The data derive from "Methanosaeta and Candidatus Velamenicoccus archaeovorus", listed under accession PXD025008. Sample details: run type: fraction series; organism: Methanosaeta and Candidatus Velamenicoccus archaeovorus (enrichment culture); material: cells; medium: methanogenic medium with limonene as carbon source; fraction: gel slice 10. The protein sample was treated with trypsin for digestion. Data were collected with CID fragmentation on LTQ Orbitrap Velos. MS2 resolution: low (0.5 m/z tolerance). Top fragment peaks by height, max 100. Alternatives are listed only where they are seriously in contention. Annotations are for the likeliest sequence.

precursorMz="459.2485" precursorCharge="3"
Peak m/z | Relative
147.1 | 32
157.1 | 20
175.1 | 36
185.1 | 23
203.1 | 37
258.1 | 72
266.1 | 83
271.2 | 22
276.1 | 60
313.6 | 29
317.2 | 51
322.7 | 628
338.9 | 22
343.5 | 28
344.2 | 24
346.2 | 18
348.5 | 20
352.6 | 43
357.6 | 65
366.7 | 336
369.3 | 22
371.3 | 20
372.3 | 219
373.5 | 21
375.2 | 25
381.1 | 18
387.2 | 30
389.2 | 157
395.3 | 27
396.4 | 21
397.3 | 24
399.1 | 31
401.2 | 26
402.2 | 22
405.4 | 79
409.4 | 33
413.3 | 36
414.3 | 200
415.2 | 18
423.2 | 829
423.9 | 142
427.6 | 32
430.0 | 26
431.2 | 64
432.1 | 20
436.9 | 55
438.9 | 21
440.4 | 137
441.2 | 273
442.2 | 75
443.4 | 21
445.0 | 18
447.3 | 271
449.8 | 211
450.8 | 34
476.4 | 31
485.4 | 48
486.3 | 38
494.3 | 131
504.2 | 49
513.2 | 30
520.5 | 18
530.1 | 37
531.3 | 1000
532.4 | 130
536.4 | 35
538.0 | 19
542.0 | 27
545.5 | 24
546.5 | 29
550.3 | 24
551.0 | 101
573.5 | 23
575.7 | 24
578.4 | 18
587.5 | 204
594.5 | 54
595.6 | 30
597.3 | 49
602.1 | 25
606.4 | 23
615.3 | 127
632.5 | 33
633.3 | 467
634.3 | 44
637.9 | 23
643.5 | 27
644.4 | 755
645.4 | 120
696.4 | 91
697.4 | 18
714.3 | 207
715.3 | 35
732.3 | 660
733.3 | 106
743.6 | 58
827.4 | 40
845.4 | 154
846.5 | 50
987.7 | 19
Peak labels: y1 147.1 | y3 389.2 | y5 531.3 | y5^2+ 266.1 | y6 644.4 | y6^2+ 322.7 | y7^2+ 372.3 | y8^2+ 436.9 | y11^2+ 587.5 | y12^2+ 637.9 | b2 203.1 | b4 375.2 | b5 504.2 | b6 633.3 | b7 732.3 | b7^2+ 366.7 | b8 845.4 | b8^2+ 423.2 | b10^2+ 494.3 | b11^2+ 551.0 | y2-H2O 258.1 | b2-H2O 185.1 | b7-H2O 714.3 | b8-H2O^2+ 414.3 | b9-H2O^2+ 449.8 | a2 175.1 | b12^2+ or b6-H2O 615.3 | y5 iso1 532.4 | b6 iso1 634.3 | y6 iso1 645.4 | b7-H2O iso1 715.3 | b7 iso1 733.3 | b8 iso1 846.5
Best hit: TTTAEEVIAALEK
Conf.: 99%
Chemical formula: C59H102N14O23; Precursor mass error: -0.4 ppm; Intensity explained: 72%; Bonds covered: 10 of 12; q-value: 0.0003